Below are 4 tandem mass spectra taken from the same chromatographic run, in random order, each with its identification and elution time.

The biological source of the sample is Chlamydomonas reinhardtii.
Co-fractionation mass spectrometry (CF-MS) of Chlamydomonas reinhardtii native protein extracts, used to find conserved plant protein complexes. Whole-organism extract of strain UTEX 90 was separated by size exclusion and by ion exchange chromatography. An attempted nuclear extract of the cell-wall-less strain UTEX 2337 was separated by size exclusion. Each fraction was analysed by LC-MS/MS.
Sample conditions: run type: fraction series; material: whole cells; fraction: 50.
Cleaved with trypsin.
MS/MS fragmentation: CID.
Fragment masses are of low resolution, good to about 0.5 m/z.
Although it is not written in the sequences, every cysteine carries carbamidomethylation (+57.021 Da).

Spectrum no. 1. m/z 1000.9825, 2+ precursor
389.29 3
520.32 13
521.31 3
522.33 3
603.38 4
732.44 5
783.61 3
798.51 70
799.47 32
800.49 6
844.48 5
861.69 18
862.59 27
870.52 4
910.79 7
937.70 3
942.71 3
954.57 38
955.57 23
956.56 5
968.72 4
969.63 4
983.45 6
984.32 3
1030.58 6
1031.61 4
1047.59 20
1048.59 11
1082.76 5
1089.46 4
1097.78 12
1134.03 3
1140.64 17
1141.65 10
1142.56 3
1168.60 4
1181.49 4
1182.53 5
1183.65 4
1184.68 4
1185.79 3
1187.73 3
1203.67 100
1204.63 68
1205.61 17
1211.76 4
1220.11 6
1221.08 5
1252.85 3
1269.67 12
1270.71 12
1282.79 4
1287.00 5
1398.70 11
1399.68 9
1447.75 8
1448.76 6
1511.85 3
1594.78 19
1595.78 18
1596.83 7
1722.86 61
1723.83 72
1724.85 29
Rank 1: NLDFLEEWRPFFQPY
Match probability: 99%
Alternatives: none found
Fragment ions: b9 (1203.67); b13 isotope (1723.83); y6 (798.51); b9 isotope (1204.63); b13 (1722.86); y7 (954.57); y6 isotope (799.47); y7 isotope (955.57); b8 (1047.59); b12 (1594.78); b12 isotope (1595.78); y8 (1140.64); y9 (1269.67); y9 isotope (1270.71); b8 isotope (1048.59); y10 (1398.70); y8 isotope (1141.65); y10 isotope (1399.68); b11 (1447.75); b11 isotope (1448.76); b8-NH3 (1030.58); b6 (732.44); b7-NH3 (844.48); b5 (603.38); b8-NH3 isotope (1031.61); b10-H2O (1282.79); y3-H2O (389.29); y11 (1511.85)
RT: 62.7 min

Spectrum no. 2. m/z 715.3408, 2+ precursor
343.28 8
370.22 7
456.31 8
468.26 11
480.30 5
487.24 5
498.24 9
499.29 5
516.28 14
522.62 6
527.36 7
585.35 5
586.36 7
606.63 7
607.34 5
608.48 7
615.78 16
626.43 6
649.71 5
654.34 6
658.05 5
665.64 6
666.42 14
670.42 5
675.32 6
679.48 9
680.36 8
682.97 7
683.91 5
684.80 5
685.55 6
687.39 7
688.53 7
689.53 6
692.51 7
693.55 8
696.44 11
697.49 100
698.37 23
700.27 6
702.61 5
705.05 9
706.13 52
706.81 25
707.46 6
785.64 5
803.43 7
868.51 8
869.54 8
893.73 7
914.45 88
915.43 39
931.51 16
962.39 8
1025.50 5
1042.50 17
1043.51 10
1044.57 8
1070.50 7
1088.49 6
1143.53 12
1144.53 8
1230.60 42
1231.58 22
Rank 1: AQSTQPYWYSAK
Match probability: 99%
Alternatives: none found
Fragment ions: y7 (914.45); precursor-H2O++ (706.13); y10 (1230.60); y7 isotope (915.43); y10 isotope (1231.58); y8 (1042.50); y10++ (615.78); b5 (516.28); y9 (1143.53); y4 (468.26); y8 isotope (1043.51); b5-H2O (498.24); y9 isotope (1144.53); b8 (962.39); b4-H2O (370.22); y5 (654.34); y8-NH3 (1025.50); a6 (585.35)
RT: 33.4 min

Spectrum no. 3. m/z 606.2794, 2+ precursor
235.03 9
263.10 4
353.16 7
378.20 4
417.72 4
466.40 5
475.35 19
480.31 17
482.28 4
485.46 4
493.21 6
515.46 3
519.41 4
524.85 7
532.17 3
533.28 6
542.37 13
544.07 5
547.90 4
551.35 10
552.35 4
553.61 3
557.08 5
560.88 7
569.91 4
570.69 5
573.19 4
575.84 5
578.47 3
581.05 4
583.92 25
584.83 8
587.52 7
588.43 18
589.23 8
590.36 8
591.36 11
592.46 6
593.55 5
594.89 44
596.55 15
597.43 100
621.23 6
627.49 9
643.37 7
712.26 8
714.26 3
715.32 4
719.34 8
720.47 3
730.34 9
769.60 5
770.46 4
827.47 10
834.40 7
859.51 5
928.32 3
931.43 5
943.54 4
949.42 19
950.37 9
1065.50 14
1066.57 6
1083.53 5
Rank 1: YVDDKFCHK
Match probability: 99%
Alternatives: none found
Fragment ions: precursor-H2O++ (597.43); y7++ or b4-H2O (475.35); y7 (949.42); b8 (1065.50); y4 (591.36); y7 isotope (950.37); a2 (235.03); y5 (719.34); y6 (834.40); b4 (493.21); b8 isotope (1066.57); b5 (621.23); y7-H2O (931.43); b2 (263.10); b3 (378.20); b7 (928.32); y5 isotope (720.47)
RT: 20.1 min

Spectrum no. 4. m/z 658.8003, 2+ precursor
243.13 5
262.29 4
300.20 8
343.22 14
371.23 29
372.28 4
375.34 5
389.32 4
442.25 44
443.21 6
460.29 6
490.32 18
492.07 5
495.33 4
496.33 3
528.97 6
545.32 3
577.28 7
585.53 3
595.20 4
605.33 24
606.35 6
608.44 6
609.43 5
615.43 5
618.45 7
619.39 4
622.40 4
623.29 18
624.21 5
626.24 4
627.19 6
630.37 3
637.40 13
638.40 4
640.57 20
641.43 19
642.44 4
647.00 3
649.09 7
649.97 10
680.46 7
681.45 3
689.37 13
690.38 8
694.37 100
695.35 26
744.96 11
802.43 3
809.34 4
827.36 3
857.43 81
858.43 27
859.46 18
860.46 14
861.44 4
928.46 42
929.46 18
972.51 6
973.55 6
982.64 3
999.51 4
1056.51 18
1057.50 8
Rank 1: EMGAAYGFDLSR
Match probability: 99%
Alternatives: none found
Fragment ions: y6 (694.37); y7 (857.43); b5-H2O (442.25); y8 (928.46); b4-H2O (371.23); y7 isotope (858.43); y6 isotope (695.35); b6-H2O (605.33); y8 isotope (929.46); y4 (490.32); y10 (1056.51); b6 (623.29); y5 (637.40); precursor-H2O++ (649.97); b3-H2O (300.20); y10 isotope (1057.50); b5 (460.29); b6-H2O isotope (606.35); y3 (375.34); b6 isotope (624.21); b2-H2O (243.13); y5 isotope (638.40); b4-H2O isotope (372.28); y9 (999.51); y2 (262.29); b8-H2O (809.34); b8 (827.36)
RT: 46.6 min